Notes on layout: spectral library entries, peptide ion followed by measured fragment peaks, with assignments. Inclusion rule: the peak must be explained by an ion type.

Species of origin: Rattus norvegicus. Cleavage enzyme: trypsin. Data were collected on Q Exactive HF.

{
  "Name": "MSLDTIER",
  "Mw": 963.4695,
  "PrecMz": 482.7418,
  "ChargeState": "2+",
  "peak_list": {"74.060": [2, "imm T"], "84.045": [1, "imm E-H2O"], "86.097": [51, "imm L/I"], "104.053": [100, "imm M"], "112.087": [2, "imm R-NH3"], "158.092": [1, "y1-NH3+"], "173.128": [14, "internal SL-CO"], "175.119": [27, "y1+"], "183.113": [3, "internal SL-H2O"], "191.084": [40, "a2+"], "201.069": [10, "b2-H2O+"], "201.123": [7, "internal SL"], "217.081": [1, "internal DT"], "219.079": [24, "b2+"], "229.117": [4, "internal LD"], "243.133": [1, "internal IE"], "287.133": [5, "y2-NH3+"], "298.138": [1, "internal SLD-H2O"], "304.160": [7, "y2+"], "312.154": [3, "internal LDT-H2O"], "314.152": [6, "b3-H2O+"], "316.149": [3, "internal SLD"], "330.165": [3, "internal LDT"], "417.195": [2, "internal SLDT"], "518.292": [44, "y4+"], "615.303": [4, "y5-H2O+"], "616.295": [3, "y5-NH3+"], "633.318": [44, "y5+"], "728.393": [2, "y6-H2O+"], "746.403": [37, "y6+"], "815.422": [4, "y7-H2O+"], "833.434": [48, "y7+"]}
}
Estimated probability: 99%

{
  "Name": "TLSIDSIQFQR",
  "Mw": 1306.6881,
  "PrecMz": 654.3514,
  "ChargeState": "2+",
  "peak_list": {"101.071": [7, "imm Q"], "173.128": [20, "internal LS-CO"], "175.118": [7, "y1+"], "187.143": [100, "a2+"], "201.123": [7, "internal LS"], "215.138": [31, "b2+"], "284.160": [17, "b3-H2O+"], "286.151": [2, "y2-NH3+"], "298.138": [2, "internal SID-H2O"], "302.170": [10, "b3+"], "316.150": [5, "internal SID"], "397.244": [2, "b4-H2O+"], "403.182": [2, "internal SIDS"], "433.218": [2, "y3-NH3+"], "450.245": [7, "y3+"], "561.278": [3, "y4-NH3+"], "578.302": [13, "y4+"], "691.386": [6, "y5+"], "778.418": [25, "y6+"], "875.435": [2, "y7-H2O+"], "876.422": [3, "y7-NH3+"], "893.444": [41, "y7+"], "1006.530": [13, "y8+"], "1075.555": [3, "y9-H2O+"], "1076.540": [2, "y9-NH3+"], "1093.559": [52, "y9+"]}
}
Estimated probability: 99%

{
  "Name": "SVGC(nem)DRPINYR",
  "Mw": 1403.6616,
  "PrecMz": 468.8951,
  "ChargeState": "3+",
  "peak_list": {"112.087": [5, "imm R-NH3"], "136.075": [32, "imm Y"], "158.092": [5, "y1-NH3+"], "159.112": [100, "a2+"], "175.119": [28, "y1+"], "187.107": [12, "b2+"], "338.182": [19, "y2+"], "409.734": [19, "y6++"], "581.275": [5, "y8++"], "601.274": [4, "y9-NH3++"], "601.774": [5, "y9-NH3++ isotope"], "609.787": [89, "y9++"], "659.319": [5, "y10++"], "662.363": [22, "y5+"]}
}
Estimated probability: 99%